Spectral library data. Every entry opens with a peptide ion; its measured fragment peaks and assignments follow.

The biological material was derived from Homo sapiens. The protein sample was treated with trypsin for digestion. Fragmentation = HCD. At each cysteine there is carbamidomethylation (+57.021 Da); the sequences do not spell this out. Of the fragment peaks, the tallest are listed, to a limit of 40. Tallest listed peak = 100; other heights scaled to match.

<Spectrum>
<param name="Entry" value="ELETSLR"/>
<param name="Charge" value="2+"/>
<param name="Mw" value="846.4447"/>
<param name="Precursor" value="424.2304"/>
<mass_to_charge>634.351 605.327 587.314 543.144 504.169 495.164 489.279 476.283 446.657 426.912 414.643 410.882 408.901 408.640 406.922 378.649 375.236 371.127 366.134 365.632 357.127 288.203 225.123 215.139 213.541 212.543 204.200 201.124 197.129 191.118 185.092 178.053 175.119 175.071 159.092 147.113 146.060 129.103 120.081 102.056</mass_to_charge>
<i>14 72 35 14 16 15 30 72 20 19 21 25 71 20 19 24 44 13 100 17 22 14 22 56 17 32 21 17 77 25 40 22 53 17 28 21 20 33 90 30</i>
<label>"" "y5+" "y5-H2O+" "" "" "" "" "y4+" "" "" "" "" "" "" "" "" "y3+" "" "" "" "" "y2+" "b2-H2O+" "a2+" "" "" "" "" "" "" "" "" "y1+" "" "" "" "" "" "" "a1+"</label>
</Spectrum>
Reliability: 0.99

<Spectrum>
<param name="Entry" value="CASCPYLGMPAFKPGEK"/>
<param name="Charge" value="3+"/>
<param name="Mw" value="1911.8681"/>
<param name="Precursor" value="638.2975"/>
<mass_to_charge>1061.548 909.361 891.355 873.485 781.381 776.431 717.876 705.394 558.326 486.272 437.246 430.230 372.032 370.131 356.134 319.107 316.165 309.993 302.204 278.052 261.124 261.026 260.041 241.967 239.969 233.129 232.076 210.026 204.080 194.031 187.042 178.054 176.020 169.098 160.043 144.081 136.076 133.043 129.103 104.054</mass_to_charge>
<i>16 9 6 46 9 8 7 8 5 5 30 25 5 5 10 6 6 10 11 13 7 6 6 16 10 5 11 20 19 8 6 100 27 7 11 9 5 5 7 12</i>
<label>"y10+" "b8+" "b8-H2O+" "y8+" "" "y7+" "y13++" "y6+" "y5+" "" "y8++" "y4+" "" "" "" "b3+" "internal-PAF" "" "" "" "internal-PY" "" "" "" "" "internal-PY-CO" "b2+" "" "a2+" "" "" "" "" "internal-PA" "" "" "imm Y" "a1+" "y1-H2O+" "imm M"</label>
</Spectrum>
Reliability: 0.99